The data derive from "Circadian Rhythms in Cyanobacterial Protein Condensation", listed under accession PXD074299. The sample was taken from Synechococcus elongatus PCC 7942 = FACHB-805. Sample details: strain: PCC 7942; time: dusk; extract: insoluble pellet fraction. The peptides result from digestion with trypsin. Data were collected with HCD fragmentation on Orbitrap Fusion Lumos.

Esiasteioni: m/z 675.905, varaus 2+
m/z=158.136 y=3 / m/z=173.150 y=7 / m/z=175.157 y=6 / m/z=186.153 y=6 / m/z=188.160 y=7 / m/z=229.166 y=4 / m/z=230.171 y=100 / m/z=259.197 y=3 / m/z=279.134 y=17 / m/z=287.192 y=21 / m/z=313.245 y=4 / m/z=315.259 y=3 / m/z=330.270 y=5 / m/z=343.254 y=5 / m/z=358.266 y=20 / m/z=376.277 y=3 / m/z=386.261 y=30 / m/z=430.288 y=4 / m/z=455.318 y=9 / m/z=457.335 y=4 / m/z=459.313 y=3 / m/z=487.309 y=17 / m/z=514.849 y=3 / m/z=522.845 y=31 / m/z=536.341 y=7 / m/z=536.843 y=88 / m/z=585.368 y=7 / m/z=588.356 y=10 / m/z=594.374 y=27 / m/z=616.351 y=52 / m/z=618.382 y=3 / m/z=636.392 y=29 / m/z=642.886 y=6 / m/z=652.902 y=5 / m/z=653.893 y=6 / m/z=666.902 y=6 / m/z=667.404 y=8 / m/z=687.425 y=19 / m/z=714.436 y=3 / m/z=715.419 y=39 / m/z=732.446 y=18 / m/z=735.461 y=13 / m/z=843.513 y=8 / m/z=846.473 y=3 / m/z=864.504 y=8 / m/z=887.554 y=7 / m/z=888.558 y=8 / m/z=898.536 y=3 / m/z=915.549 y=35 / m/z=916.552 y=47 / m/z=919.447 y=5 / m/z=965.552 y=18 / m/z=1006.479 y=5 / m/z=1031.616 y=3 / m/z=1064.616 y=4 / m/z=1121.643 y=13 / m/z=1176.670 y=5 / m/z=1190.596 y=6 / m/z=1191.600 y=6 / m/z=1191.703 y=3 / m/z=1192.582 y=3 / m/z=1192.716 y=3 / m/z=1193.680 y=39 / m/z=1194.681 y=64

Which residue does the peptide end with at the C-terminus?
Residue: tyrosine (Y).

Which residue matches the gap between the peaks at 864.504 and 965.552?
The step is 101.048; threonine (T) has residue mass 101.048 and matches it.

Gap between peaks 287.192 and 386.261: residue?
It works out to 99.069, which fits valine (V) (residue mass 99.068).

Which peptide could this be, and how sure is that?
(tmt)-GVTEVK(tmt)PY
Confidence in the match: 99%
Competing matches: none close

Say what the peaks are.
230.171 (cleaved tag), 536.843 (b6++), 616.351 (b4), 715.419 (b5), 386.261 (b2), 636.392 (y3), 287.192 (b1), 358.266 (a2), 687.425 (a5), 965.552 (y6), 279.134 (y2), 487.309 (b3), 735.461 (y4), 588.356 (a4), 455.318 (int K(tmt)P), 667.404 (prec-H2O++ 13C), 864.504 (y5), 585.368 (b7++), 666.902 (prec-H2O++), 1064.616 (y7), 457.335 (int VK(tmt)), 618.382 (y3-H2O), 259.197 (a1), 459.313 (a3)

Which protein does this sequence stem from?
1-Cys peroxiredoxin (Synpcc7942_2449, Q31KE0), residues 195 to 202 (not unique: other genes encoding it, 1).

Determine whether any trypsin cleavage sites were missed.
Missed sites: 0.